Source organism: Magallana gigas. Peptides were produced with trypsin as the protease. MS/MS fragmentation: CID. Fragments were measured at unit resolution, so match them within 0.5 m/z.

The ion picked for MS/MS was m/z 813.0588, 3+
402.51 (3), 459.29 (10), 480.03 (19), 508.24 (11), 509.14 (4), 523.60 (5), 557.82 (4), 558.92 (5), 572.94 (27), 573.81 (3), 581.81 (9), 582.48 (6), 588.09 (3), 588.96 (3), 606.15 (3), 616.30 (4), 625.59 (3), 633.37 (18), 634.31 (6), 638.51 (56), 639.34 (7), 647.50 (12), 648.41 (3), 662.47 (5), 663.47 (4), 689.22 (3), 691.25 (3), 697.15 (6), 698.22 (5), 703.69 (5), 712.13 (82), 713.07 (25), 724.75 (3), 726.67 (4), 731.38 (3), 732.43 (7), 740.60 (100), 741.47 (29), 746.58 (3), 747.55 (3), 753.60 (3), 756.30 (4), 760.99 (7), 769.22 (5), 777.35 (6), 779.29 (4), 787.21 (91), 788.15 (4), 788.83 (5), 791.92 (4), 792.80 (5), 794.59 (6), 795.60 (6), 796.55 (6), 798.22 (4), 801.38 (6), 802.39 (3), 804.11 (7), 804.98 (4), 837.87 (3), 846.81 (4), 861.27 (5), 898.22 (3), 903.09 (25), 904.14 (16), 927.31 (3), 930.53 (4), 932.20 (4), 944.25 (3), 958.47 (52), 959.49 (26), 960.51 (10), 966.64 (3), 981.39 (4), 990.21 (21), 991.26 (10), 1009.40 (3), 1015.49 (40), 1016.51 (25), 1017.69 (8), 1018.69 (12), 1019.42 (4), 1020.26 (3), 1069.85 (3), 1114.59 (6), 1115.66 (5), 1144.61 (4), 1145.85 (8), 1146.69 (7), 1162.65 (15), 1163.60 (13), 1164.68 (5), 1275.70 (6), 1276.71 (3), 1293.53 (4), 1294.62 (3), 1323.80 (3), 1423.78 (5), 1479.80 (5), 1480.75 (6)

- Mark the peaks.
  459.29  y5
633.37  y6 +C[Propionamide]
958.47  y9 +PDI
480.03  y9(2+)
1015.49  y10 +G
508.24  y10(2+)
1162.65  y11 +F
581.81  y11(2+)
647.50  y12(2+) +M
1144.61  b10
1275.70  b11 +M
712.13  b12(2+) +F
1479.80  b13 +G
740.60  b13(2+)
903.09  b16(2+) +PDI
990.21  b17(2+) +C[Propionamide]
1018.69  b18(2+) +G
616.30  y6-NH3
572.94  b10(2+) or y11-H2O(2+)
638.51  b11(2+) or b6
634.31  y6 13C
959.49  y9 13C
1016.51  y10 13C
1163.60  y11 13C
1276.71  b11 13C

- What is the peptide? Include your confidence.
  - KLHGDSPYFVMFGPDIC[Propionamide]GPGTK (high, 90%)

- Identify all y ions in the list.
  y5, y6, y9, y10, y11 and y12.